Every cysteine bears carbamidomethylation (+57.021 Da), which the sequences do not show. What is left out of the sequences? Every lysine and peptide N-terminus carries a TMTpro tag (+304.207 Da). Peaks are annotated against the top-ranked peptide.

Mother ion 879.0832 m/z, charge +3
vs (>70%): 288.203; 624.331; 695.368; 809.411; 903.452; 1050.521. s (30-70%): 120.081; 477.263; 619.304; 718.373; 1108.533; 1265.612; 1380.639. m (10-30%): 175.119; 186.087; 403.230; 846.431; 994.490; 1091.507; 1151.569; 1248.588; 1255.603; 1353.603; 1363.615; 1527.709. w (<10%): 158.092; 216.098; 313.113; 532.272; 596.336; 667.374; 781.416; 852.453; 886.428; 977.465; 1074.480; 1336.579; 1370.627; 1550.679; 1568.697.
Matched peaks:
y1+ +R	175.119
y2+ +L	288.203
y3+ +D	403.230
y4+ +E	532.272
y5+ +S	619.304
y6+ +V	718.373
y7+ +Q	846.431
y8+ +G	903.452
y9+ +F	1050.521
y10+ +T	1151.569
y11+ +N	1265.612
y12+ +D	1380.639
y13+ +F	1527.709
b2+ +GD	477.263
b3+ +F	624.331
b4+ +A	695.368
b5+ +N	809.411
b7+ +AN	994.490
b8+ +N	1108.533
b9+ +F	1255.603
b10+ +D	1370.627
y1-NH3+	158.092
y8-NH3+	886.428
y11-NH3+	1248.588
y12-NH3+	1363.615
b7-NH3+	977.465
b8-NH3+	1091.507
b10-NH3+	1353.603
b12-NH3+	1568.697
a3+	596.336
a4+	667.374
a5+	781.416
int. AN	186.087
int. NT	216.098
imm(F)	120.081
Best match: GDFANANNFDNTFGQVSEDLR
Confidence: 0.99
Alternative assignments: none
Modified residues: only the fixed ones
Share of listed intensity explained: 97%
Backbone bonds with an ion: 18 of 20
Protein match: Fibrinogen alpha chain (Fga, P06399)
Location: 116-136
Organism: Rattus norvegicus
Neutral mass: 2634.228 Da
Order not fixed by the main ion series: G1-D2, A6-N7

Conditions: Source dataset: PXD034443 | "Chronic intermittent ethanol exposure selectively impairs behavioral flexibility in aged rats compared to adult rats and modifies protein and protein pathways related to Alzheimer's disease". In terms of species, the sample is from Rattus norvegicus. Experimental condition: material: hippocampus; time: aged (70 weeks old at start); tmt mix: ethanol gavage and water gavage rats; fraction: 16. The peptides result from digestion with trypsin. Instrument of acquisition: Q Exactive HF.